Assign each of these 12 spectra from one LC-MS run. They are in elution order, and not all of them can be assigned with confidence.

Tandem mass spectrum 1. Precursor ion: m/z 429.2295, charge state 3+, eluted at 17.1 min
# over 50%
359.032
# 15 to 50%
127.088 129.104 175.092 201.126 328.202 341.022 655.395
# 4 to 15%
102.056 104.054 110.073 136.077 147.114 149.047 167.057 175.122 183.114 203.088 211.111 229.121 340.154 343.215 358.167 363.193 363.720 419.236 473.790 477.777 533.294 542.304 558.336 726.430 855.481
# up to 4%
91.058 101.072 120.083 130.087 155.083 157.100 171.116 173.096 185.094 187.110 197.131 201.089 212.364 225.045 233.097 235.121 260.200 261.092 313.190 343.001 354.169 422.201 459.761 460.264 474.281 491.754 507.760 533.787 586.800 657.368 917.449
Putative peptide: AMEVEAPSKPAR
How sure: 99%
Elemental formula: C54H92N16O18S | Precursor error: +13.2 ppm | Bonds covered: 8 of 11 | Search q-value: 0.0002 | Order taken from the database: A1-M2, S8-K9, P10-A11
Explained peaks: [(102.056, "immonium E"), (104.054, "immonium M"), (175.092, "a2"), (175.122, "y1"), (203.088, "b2"), (313.190, "internal PSK"), (328.202, "y6^2+"), (340.154, "internal EVE-H2O"), (343.215, "y3"), (358.167, "internal EVE"), (363.720, "y7^2+"), (419.236, "y8-H2O^2+"), (477.777, "y9^2+"), (533.294, "y10-H2O^2+"), (533.787, "y10-NH3^2+"), (542.304, "y10^2+"), (558.336, "y5"), (655.395, "y6"), (726.430, "y7"), (855.481, "y8")]

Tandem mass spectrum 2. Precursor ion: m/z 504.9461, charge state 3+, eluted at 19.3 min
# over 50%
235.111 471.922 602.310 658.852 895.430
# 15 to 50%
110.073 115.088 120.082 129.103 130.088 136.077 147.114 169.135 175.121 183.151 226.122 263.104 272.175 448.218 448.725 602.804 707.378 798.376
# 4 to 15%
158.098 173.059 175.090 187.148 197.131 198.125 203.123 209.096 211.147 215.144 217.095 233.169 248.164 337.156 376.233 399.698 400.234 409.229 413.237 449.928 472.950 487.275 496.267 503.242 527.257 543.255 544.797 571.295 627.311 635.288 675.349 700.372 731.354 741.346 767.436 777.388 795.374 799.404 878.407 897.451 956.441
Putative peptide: VPLDDSNRPASLTK
How sure: 99%
Elemental formula: C64H109N19O23 | Precursor error: +14.6 ppm | Bonds covered: 10 of 13 | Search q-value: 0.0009 | Order taken from the database: P9-L12
Explained peaks: [(129.103, "y1-H2O"), (130.088, "y1-NH3"), (147.114, "y1"), (169.135, "a2"), (197.131, "b2"), (248.164, "y2"), (471.922, "y13^3+"), (487.275, "y9^2+"), (544.797, "y10^2+"), (602.310, "y11^2+"), (627.311, "b6"), (658.852, "y12^2+"), (675.349, "b13-NH3^2+"), (707.378, "y13^2+"), (741.346, "b7"), (897.451, "b8")]

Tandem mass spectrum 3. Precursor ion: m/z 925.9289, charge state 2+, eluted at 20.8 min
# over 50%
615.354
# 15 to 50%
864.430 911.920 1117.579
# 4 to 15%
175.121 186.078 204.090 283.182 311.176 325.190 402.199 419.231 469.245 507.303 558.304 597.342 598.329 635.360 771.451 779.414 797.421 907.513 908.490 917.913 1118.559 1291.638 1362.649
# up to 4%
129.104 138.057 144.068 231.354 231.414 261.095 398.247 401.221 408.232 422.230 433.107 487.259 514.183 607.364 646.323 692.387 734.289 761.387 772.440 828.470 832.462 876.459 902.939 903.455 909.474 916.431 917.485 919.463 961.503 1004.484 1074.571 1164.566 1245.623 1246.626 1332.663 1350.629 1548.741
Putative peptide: MEEESGAPGVPSGN(-17.03)GAPGPK
How sure: 35%
Explained peaks: [(129.104, "y1-H2O"), (261.095, "b2"), (283.182, "y3-H2O"), (398.247, "y4"), (734.289, "b7"), (864.430, "y10"), (1117.579, "y13"), (1245.623, "y15"), (1246.626, "y15 isotope"), (1332.663, "y16")]

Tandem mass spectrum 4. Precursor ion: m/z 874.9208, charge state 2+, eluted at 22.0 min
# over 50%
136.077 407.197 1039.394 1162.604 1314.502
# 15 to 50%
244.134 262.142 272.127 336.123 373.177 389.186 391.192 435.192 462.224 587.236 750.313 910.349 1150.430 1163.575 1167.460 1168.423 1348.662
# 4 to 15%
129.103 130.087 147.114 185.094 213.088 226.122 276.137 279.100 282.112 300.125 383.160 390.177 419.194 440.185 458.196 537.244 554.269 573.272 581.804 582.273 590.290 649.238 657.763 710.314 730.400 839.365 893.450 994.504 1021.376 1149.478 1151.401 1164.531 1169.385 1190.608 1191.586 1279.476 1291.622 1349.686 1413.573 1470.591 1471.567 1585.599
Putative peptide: DPSTGEPATYGELQQR
How sure: 90%
Elemental formula: C73H113N21O29 | Precursor error: +14.7 ppm | Bonds covered: 8 of 15 | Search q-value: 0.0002 | Order taken from the database: D1-P2, P7-A8, G11-R16
Explained peaks: [(136.077, "immonium Y"), (185.094, "a2"), (213.088, "b2"), (272.127, "a3"), (282.112, "b3-H2O"), (300.125, "b3"), (383.160, "b4-H2O"), (440.185, "b5-H2O"), (458.196, "b5"), (573.272, "y10-NH3^2+"), (581.804, "y10^2+"), (587.236, "b6"), (730.400, "y6"), (893.450, "y7"), (994.504, "y8"), (1162.604, "y10"), (1291.622, "y11"), (1348.662, "y12")]

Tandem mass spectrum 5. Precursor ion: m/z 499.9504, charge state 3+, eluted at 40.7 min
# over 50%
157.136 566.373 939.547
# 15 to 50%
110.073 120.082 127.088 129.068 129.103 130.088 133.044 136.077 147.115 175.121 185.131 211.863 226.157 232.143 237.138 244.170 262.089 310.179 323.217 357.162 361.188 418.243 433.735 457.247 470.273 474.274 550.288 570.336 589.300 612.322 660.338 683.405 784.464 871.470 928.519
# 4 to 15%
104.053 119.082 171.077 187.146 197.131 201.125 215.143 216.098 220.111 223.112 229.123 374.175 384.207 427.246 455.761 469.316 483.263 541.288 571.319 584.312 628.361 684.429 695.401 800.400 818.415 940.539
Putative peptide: AILTC(+57.02)PFEPPKPK
How sure: 99%
Elemental formula: C70H112N16O18S | Precursor error: +15.5 ppm | Bonds covered: 8 of 12 | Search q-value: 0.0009 | Order taken from the database: A1-I2, L3-T4, P6-F7, P10-K11
Explained peaks: [(120.082, "immonium F"), (129.103, "y1-H2O"), (130.088, "y1-NH3"), (133.044, "immonium C(cam)"), (147.115, "y1"), (157.136, "a2"), (185.131, "b2"), (226.157, "y2-H2O"), (244.170, "y2"), (374.175, "internal PFE"), (469.316, "y4"), (470.273, "y8^2+"), (541.288, "b5-H2O"), (550.288, "y9^2+"), (566.373, "y5"), (695.401, "y6"), (939.547, "y8")]

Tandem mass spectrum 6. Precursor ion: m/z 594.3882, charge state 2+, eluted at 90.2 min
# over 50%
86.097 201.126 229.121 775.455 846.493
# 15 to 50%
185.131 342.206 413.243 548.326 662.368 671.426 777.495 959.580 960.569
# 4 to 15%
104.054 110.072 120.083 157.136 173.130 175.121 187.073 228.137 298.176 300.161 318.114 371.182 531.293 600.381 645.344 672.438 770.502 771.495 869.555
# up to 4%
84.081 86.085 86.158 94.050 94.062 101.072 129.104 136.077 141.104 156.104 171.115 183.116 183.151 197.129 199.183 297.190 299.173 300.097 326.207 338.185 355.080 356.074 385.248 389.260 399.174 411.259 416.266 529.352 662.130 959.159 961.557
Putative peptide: not identified

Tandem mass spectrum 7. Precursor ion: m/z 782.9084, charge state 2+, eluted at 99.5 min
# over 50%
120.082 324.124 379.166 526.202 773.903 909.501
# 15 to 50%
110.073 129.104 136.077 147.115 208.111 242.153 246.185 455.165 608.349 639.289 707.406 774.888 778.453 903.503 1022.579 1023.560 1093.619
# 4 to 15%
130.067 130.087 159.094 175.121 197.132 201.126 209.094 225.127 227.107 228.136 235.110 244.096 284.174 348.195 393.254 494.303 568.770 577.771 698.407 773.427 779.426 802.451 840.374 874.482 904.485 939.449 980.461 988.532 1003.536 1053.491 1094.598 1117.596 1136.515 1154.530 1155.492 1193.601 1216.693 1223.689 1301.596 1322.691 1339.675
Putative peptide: QPDMAIMAVNTFVK
How sure: 99%
Elemental formula: C69H113N17O20S2 | Precursor error: +14.9 ppm | Bonds covered: 11 of 13 | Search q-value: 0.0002 | Order taken from the database: Q1-P2, D3-M4
Explained peaks: [(120.082, "immonium F"), (129.104, "y1-H2O"), (130.087, "y1-NH3"), (147.115, "y1"), (208.111, "b2-H2O"), (209.094, "b2-NH3"), (246.185, "y2"), (324.124, "b3-NH3"), (348.195, "internal TFV"), (393.254, "y3"), (455.165, "b4-NH3"), (494.303, "y4"), (526.202, "b5-NH3"), (608.349, "y5"), (639.289, "b6-NH3"), (707.406, "y6"), (773.903, "precursor-H2O^2+"), (778.453, "y7"), (840.374, "b8-H2O"), (909.501, "y8"), (939.449, "b9-H2O"), (1022.579, "y9"), (1053.491, "b10-H2O"), (1093.619, "y10"), (1154.530, "b11-H2O"), (1301.596, "b12-H2O"), (1339.675, "y12")]

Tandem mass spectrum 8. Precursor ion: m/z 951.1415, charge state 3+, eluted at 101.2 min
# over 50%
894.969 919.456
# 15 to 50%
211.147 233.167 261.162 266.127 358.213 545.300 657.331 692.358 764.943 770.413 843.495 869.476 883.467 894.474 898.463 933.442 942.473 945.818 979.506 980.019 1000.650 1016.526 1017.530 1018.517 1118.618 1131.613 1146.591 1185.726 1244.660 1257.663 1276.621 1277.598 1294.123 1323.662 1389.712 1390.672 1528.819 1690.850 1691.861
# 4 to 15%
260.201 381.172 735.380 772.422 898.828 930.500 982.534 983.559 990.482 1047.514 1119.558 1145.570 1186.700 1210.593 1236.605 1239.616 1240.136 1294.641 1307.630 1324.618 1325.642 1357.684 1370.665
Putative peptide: GAHN(+0.98)GQGLGNAFLSHISAC(+57.02)DGIFHLTR
How sure: 40%
Could also be: GAHNGQGLGN(+0.98)AFLSHISAC(+57.02)DGIFHLTR (prob. 15%)
The fragments leave the site open.
Explained peaks, assuming the first: [(266.127, "b3"), (843.495, "y7"), (1276.621, "y11"), (1307.630, "b14-H2O"), (1325.642, "b14"), (1389.712, "y12")]

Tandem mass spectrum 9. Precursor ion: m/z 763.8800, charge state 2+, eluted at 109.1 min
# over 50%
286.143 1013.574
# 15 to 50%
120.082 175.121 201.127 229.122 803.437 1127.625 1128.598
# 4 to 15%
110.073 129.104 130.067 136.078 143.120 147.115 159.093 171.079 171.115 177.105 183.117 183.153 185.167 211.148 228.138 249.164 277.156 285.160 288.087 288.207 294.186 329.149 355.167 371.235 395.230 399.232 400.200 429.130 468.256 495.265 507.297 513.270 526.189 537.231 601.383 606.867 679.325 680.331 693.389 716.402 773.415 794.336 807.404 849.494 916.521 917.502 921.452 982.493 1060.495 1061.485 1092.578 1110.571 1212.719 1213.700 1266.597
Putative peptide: GDDFGWGVVVNFSK
How sure: 65%
Explained peaks: [(120.082, "immonium F"), (129.104, "y1-H2O"), (147.115, "y1"), (159.093, "immonium W"), (288.087, "b3"), (495.265, "y4"), (693.389, "y6"), (849.494, "y8"), (1092.578, "y10")]

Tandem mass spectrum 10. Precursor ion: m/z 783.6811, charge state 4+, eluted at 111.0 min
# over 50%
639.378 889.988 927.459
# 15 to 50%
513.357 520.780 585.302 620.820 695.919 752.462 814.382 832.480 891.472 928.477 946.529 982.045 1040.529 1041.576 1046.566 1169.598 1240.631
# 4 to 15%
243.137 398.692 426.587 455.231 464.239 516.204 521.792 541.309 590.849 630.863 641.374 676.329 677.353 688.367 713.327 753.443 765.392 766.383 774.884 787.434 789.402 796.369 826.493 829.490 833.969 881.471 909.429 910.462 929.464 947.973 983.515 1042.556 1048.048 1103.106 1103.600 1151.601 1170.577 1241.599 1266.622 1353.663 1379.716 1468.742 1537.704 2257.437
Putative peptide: KD(-18.01)GNASGTTLLEALDC(+57.02)ILPPTRPTDKPLR
How sure: 25%
Could also be: KDGNAS(-18.01)GTTLLEALDC(+57.02)ILPPTRPTDKPLR (prob. 25%); KDGNASGT(-18.01)TLLEALDC(+57.02)ILPPTRPTDKPLR (prob. 25%); KDGNASGTT(-18.01)LLEALDC(+57.02)ILPPTRPTDKPLR (prob. 15%)
The fragments leave the site open.
Explained peaks, assuming the first: [(243.137, "internal LE"), (398.692, "b9-H2O^2+"), (426.587, "y11^3+"), (455.231, "b10-H2O^2+"), (464.239, "b10^2+"), (513.357, "y4"), (520.780, "b11^2+"), (585.302, "b12^2+"), (590.849, "y10^2+"), (620.820, "b13^2+"), (630.863, "y11-NH3^2+"), (639.378, "y11^2+"), (677.353, "b14^2+"), (695.919, "y12^2+"), (713.327, "b8"), (752.462, "y13^2+"), (796.369, "b9-H2O"), (814.382, "b9"), (826.493, "y7"), (832.480, "y14^2+"), (881.471, "y15-NH3^2+"), (889.988, "y15^2+"), (909.429, "b10-H2O"), (927.459, "b10"), (946.529, "y16^2+"), (982.045, "y17^2+"), (1040.529, "b11"), (1046.566, "y18^2+"), (1103.106, "y19^2+"), (1103.600, "y19^2+ isotope"), (1151.601, "b12-H2O"), (1169.598, "b12"), (1240.631, "b13"), (1468.742, "b15")]

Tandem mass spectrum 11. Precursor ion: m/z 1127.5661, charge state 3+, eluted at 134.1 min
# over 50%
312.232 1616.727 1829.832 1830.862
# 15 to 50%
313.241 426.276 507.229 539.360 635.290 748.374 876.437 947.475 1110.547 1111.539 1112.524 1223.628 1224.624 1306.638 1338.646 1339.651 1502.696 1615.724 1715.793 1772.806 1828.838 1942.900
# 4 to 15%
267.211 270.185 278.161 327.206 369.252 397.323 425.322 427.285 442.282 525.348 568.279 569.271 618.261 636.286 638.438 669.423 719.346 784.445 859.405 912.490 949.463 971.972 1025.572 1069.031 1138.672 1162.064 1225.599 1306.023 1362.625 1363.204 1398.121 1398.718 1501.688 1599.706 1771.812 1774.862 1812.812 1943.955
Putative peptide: ETGANLAIC(+57.02)QWGFDDEANHLLLQNN(+0.98)LPAVR
How sure: 30%
Could also be: ETGANLAIC(+57.02)QWGFDDEANHLLLQN(+0.98)NLPAVR (prob. 25%)
The fragments leave the site open.
Explained peaks, assuming the first: [(442.282, "y4"), (568.279, "b6-H2O"), (784.445, "y7"), (912.490, "y8"), (1025.572, "y9"), (1069.031, "y19^2+"), (1138.672, "y10"), (1162.064, "y20^2+")]

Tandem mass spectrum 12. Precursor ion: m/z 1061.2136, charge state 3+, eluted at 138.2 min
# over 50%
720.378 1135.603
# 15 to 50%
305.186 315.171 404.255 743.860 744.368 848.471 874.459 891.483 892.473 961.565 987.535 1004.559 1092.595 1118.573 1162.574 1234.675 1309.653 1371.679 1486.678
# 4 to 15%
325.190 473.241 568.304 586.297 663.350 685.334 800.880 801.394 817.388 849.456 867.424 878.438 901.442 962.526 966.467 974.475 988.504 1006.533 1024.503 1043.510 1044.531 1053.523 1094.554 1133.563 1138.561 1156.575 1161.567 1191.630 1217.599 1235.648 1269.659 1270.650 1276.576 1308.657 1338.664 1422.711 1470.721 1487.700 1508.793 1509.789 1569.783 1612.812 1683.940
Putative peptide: SINPLGGFVHYGEVTNDFVMLK(+43.01)GC(+57.02)VVGTK
How sure: 40%
Explained peaks: [(305.186, "y3"), (315.171, "b3"), (325.190, "internal INP"), (404.255, "y4"), (568.304, "y10^2+"), (663.350, "y6"), (720.378, "y7"), (874.459, "y8-NH3"), (891.483, "y8"), (974.475, "b18^2+"), (987.535, "y9-NH3"), (1004.559, "y9"), (1118.573, "y10-NH3"), (1135.603, "y10"), (1234.675, "y11"), (1371.679, "b13"), (1470.721, "b14")]

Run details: Source organism: Homo sapiens. The proteins underwent trypsin digestion. Note that the data were acquired on Q Exactive with HCD fragmentation.